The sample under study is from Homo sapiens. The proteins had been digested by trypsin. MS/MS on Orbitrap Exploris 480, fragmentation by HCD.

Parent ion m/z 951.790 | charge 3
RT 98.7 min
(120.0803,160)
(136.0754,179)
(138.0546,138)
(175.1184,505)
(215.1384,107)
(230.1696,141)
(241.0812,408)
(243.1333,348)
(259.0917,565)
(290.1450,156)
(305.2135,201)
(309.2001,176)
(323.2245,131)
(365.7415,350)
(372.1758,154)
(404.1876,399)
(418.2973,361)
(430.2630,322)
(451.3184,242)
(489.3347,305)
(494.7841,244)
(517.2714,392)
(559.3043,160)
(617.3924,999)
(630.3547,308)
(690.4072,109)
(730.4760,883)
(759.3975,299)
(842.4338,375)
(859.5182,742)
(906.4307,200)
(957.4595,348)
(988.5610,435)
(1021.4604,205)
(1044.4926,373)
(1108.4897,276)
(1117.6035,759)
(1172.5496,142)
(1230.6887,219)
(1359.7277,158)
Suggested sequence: (+304.21)-IAQLEEELEEEQSN(+0.98)M(+15.99)ELLNDR
Confidence: 99%
Alternatives: none
Chemical formula: C112[13C]7H194N28[15N]2O48S | Monoisotopic mass: 2852.3558 Da | Bonds covered: 18 of 20 | Organism: Homo sapiens | Measured neutral mass: 2852.348 Da
Matched peaks:
ion	m/z
y1	175.1184
y2	290.1450
y3	404.1876
y4	517.2714
y5	630.3547
y6	759.3975
y7	906.4307
y8	1021.4604
y9	1108.4897
b1	418.2973
b2	489.3347
b3	617.3924
b4	730.4760
b5	859.5182
b6	988.5610
b7	1117.6035
b8	1230.6887
b9	1359.7277
y7-CH4SO	842.4338
y8-CH4SO	957.4595
y9-CH4SO	1044.4926
y10-CH4SO	1172.5496
internal-LE-CO	215.1384
internal-EE-H2O	241.0812
internal-LE	243.1333
internal-EE	259.0917
internal-LEE	372.1758
intact tag	305.2135